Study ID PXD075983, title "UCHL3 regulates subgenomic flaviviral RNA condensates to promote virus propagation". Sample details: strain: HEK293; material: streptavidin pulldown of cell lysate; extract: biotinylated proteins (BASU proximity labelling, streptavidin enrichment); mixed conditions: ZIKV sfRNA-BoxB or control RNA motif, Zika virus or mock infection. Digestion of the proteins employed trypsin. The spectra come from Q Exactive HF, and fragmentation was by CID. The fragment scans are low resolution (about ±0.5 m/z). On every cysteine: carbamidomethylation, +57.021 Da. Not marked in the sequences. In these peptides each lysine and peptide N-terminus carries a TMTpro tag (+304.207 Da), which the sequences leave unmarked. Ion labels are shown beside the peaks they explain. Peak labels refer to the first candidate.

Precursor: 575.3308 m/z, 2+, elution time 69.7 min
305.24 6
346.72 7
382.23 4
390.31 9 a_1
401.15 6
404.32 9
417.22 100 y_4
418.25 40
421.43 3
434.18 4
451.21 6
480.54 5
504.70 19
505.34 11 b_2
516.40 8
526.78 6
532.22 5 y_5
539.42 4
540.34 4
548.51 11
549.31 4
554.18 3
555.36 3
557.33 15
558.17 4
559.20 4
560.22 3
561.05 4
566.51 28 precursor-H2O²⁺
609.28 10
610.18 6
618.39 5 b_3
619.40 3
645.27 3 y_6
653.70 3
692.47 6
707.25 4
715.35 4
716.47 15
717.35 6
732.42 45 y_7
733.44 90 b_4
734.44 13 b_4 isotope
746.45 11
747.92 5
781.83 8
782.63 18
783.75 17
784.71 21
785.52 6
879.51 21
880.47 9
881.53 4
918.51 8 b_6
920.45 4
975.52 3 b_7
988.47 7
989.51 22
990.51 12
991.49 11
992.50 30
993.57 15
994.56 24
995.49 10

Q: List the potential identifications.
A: LSLDGQGR (99%)

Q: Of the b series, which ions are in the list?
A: b2, b3, b4, b6 and b7.

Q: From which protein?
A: Tetratricopeptide repeat protein 4 (TTC4, O95801), residues 266 to 273.